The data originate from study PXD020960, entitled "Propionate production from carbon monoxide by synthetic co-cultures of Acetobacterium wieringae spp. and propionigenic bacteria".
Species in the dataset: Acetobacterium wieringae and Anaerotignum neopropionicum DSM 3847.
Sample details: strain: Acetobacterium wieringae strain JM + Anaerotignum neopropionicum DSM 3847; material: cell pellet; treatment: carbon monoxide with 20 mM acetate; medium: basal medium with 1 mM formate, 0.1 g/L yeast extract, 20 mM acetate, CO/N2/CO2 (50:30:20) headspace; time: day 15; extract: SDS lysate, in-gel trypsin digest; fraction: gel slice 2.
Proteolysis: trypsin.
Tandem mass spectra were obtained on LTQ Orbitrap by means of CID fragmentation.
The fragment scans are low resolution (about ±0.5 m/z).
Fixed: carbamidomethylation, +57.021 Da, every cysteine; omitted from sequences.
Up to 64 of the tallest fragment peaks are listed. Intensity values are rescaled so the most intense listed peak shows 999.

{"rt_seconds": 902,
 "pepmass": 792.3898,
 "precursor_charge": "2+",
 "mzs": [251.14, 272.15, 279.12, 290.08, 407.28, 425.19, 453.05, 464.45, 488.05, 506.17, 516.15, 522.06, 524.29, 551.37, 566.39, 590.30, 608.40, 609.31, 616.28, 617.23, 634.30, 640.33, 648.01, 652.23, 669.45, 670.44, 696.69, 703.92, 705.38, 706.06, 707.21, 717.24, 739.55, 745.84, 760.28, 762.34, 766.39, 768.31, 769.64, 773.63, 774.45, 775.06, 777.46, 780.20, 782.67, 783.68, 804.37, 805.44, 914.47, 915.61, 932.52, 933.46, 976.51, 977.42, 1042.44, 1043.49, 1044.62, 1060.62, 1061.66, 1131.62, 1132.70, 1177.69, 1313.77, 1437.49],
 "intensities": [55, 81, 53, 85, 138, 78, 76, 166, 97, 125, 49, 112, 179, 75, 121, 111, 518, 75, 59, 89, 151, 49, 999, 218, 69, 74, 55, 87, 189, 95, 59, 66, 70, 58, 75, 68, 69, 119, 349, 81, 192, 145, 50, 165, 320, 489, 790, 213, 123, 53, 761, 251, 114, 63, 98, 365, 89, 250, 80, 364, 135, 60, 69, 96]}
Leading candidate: SSDYAQKPVGSGPYK
P(correct): 99%
Could also be: none
Formula: C70H106N18O24
Error: +1.5 ppm
Neutral mass: 1582.765 Da
Termini: one end was not made by the enzyme
Order taken from the database: P8-V9, P13-Y14
Ion assignments: 272.15 b3-H2O; 290.08 b3; 407.28 y3; 425.19 a4; 453.05 b4; 464.45 y4; 506.17 b5-H2O; 524.29 b5; 551.37 y5; 566.39 y11 2+; 590.30 y6-H2O; 608.40 y6; 609.31 y6 isotope; 634.30 b6-H2O; 648.01 y12 2+; 652.23 b6; 705.38 y13 2+; 762.34 b7-H2O; 780.20 b7; 783.68 parent-H2O 2+; 804.37 y8; 805.44 y8 isotope; 914.47 y9-H2O; 932.52 y9; 933.46 y9 isotope; 976.51 b9; 977.42 b9 isotope; 1060.62 y10; 1061.66 y10 isotope; 1131.62 y11; 1132.70 y11 isotope; 1177.69 b12; 1437.49 b14